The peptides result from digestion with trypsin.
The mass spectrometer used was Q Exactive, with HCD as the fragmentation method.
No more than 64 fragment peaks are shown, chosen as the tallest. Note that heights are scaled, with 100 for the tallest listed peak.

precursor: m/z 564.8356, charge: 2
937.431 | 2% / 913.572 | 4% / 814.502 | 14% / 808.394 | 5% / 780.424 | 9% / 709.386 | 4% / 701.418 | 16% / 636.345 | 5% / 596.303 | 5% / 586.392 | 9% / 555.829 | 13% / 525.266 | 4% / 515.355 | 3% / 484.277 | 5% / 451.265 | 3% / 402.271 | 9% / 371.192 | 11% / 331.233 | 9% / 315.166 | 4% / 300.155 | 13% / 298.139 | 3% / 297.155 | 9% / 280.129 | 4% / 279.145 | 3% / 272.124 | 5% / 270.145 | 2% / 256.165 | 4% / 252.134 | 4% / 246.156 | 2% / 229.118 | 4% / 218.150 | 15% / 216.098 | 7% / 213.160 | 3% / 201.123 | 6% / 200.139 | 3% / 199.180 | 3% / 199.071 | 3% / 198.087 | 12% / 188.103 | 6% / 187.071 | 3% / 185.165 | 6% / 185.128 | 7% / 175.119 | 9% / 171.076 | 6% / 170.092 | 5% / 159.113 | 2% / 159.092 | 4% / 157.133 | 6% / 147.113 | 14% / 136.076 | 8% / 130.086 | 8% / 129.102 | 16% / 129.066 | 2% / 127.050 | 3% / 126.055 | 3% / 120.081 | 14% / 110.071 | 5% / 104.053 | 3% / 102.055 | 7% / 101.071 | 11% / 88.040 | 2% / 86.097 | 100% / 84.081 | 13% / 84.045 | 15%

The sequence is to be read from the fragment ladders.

The precursor at m/z 564.8356, charge 2+, has a neutral mass of 1127.657 Da.

y series, read from the C-terminus, beginning at water plus a proton (19.018):
y1 147.113: +128.095 = K
y2 218.150: +71.037 = A
y3 331.233: +113.083 = L/I
y4 402.271: +71.038 = A
y5 515.355: +113.084 = L/I
y6 586.392: +71.037 = A
y7 701.418: +115.026 = D
y8 814.502: +113.084 = L/I
y9 913.572: +99.070 = V
Subtracting the last y ion from MH+: 215.09 = tentatively N + T, or Q + S, order unknown

b series, N-terminal end first, starting from the mass of a proton (1.007):
b2 216.098: +215.091 = tentatively N + T, or Q + S, order unknown
b3 315.166: +99.068 = V

So far the sequence reads (215.091 Da)VLDALALAK, with masses in place of the unread parts. Any L could be I.

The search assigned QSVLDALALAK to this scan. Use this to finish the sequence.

QS weighs 215.091, for the gap of 215.091.
Calculated mass 1127.655 Da; observed 1127.657 Da.

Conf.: secure, 99%
Peak identities:
| m/z | ion |
|---|---|
| 84.045 | Q-NH3 immonium |
| 84.081 | K-NH3 immonium |
| 86.097 | L/I immonium |
| 88.040 | D immonium |
| 101.071 | a1 |
| 129.102 | y1-H2O |
| 130.086 | y1-NH3 |
| 147.113 | y1 |
| 157.133 | internal AL-CO |
| 185.128 | internal AL |
| 185.165 | internal VL-CO |
| 187.071 | internal DA |
| 188.103 | a2 |
| 198.087 | b2-H2O |
| 199.071 | b2-NH3 |
| 200.139 | y2-H2O |
| 201.123 | y2-NH3 |
| 213.160 | internal VL |
| 216.098 | b2 |
| 218.150 | y2 |
| 229.118 | internal LD |
| 256.165 | internal ALA |
| 297.155 | b3-H2O |
| 298.139 | b3-NH3 |
| 300.155 | internal LDA |
| 315.166 | b3 |
| 331.233 | y3 |
| 371.192 | internal DALA |
| 402.271 | y4 |
| 515.355 | y5 |
| 525.266 | b5-H2O |
| 555.829 | precursor-H2O^2 |
| 586.392 | y6 |
| 596.303 | b6-H2O |
| 701.418 | y7 |
| 709.386 | b7-H2O |
| 780.424 | b8-H2O |
| 814.502 | y8 |
| 913.572 | y9 |